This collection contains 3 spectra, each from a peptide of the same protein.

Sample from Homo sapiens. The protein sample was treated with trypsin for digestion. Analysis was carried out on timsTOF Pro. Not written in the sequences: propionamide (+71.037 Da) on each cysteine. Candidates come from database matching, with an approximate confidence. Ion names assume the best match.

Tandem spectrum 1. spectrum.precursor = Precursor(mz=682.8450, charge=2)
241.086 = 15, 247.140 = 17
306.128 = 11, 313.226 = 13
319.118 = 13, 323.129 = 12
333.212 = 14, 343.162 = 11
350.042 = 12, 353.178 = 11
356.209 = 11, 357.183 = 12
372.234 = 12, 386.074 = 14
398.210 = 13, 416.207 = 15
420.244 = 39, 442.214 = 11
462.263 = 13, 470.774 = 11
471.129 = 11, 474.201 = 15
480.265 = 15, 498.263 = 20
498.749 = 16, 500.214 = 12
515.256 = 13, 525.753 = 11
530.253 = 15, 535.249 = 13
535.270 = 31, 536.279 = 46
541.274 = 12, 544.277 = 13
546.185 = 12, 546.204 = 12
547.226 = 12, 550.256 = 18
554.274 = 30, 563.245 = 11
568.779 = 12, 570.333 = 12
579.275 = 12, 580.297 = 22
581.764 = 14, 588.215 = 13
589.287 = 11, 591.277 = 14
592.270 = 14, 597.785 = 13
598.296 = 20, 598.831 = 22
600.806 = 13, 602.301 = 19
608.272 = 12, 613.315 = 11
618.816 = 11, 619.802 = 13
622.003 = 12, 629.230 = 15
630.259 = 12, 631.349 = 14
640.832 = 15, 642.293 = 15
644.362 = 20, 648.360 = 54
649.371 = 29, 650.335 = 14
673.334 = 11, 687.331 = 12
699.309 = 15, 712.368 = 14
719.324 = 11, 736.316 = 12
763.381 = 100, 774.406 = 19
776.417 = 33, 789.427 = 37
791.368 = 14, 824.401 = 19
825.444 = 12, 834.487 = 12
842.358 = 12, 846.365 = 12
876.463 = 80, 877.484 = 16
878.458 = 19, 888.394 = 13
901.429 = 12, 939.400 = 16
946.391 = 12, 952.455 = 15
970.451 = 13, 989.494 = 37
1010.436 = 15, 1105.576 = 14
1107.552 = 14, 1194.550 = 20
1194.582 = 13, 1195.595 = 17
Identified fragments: {"y7": 763.381, "y8": 876.463, "y6": 648.360, "y4": 420.244, "y5": 535.270, "y10++": 554.274, "b6": 602.301, "y11 13C": 1195.595, "b7-H2O": 699.309, "y10": 1107.552, "y3": 333.212, "y11++": 597.785, "y11": 1194.582, "y9++": 525.753}
Assignment: VASGCLDIN[+0.9840]SSVK - 0.99

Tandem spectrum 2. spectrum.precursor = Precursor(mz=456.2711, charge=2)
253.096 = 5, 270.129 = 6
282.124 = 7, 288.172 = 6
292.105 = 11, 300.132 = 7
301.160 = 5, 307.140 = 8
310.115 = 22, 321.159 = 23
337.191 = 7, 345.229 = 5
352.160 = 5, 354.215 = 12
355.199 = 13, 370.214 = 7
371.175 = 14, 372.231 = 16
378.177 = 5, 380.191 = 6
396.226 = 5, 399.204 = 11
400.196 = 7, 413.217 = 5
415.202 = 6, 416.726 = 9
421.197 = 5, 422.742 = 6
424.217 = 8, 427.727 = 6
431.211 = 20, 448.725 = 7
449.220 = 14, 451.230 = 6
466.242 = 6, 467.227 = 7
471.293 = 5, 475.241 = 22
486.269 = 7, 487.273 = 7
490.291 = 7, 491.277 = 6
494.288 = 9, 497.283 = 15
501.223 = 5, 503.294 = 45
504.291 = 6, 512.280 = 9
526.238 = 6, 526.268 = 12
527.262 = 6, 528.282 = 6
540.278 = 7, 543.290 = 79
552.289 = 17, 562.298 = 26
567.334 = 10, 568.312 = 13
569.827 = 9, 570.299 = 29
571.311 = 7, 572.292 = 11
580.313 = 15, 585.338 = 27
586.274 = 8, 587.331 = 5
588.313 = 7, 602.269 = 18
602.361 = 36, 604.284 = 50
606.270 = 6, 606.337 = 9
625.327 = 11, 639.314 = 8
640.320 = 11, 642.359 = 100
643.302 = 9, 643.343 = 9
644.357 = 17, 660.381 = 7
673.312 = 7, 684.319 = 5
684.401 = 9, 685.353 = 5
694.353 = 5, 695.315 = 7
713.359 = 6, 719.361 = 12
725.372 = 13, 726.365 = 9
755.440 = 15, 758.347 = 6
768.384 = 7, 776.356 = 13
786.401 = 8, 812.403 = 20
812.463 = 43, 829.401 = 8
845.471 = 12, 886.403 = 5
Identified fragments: {"y6": 642.359, "y5": 543.290, "y8": 812.463, "y7": 755.440, "y3-NH3": 355.199, "y3-H2O": 354.215, "y5-NH3": 526.268, "y6-NH3": 625.327, "internal GNQ": 300.132, "y4": 486.269}
Assignment: VGIVGNQPK - 0.99

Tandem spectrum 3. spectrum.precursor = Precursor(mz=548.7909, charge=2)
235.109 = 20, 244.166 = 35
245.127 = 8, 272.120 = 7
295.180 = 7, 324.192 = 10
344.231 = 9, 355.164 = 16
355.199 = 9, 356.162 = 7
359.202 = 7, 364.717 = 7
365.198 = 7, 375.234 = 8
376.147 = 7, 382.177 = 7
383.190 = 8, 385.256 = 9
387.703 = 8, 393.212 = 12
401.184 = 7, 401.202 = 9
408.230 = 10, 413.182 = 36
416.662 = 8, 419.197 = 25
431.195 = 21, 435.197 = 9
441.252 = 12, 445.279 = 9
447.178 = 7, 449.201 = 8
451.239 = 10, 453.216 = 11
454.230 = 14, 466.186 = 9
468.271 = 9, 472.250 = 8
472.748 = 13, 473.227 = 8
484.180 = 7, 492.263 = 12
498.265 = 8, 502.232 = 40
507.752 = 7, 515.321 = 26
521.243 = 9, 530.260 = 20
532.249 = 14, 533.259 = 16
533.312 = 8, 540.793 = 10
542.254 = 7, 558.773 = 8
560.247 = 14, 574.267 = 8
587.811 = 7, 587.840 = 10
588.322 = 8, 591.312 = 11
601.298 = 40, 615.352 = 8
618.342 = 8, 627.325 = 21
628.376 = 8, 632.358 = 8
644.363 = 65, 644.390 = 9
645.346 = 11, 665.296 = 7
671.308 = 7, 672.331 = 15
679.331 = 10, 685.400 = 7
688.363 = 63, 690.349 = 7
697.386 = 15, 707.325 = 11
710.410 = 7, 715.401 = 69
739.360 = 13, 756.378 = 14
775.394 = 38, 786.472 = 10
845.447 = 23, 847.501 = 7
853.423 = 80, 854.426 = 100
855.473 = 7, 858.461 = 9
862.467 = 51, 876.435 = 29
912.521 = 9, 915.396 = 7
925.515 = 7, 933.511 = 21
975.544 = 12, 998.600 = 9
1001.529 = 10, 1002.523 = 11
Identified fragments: {"b8": 853.423, "y7": 715.401, "y6": 644.363, "y8": 862.467, "y2": 244.166, "y5": 515.321, "internal AFAE": 419.197, "y8-NH3": 845.447, "y9": 933.511, "b2": 235.109, "y7-H2O": 697.386, "b4": 453.216, "internal EATV": 401.202, "b3": 382.177}
Assignment: YAFAEATVPK - 0.99

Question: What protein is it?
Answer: Propionyl-CoA carboxylase beta chain, mitochondrial (PCCB, P05166).

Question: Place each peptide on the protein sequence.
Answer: VGIVGNQPK (352-360), VASGCLDINSSVK (361-373), YAFAEATVPK (417-426).

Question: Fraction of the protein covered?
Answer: Residue count: 32 covered of 539 total (6%).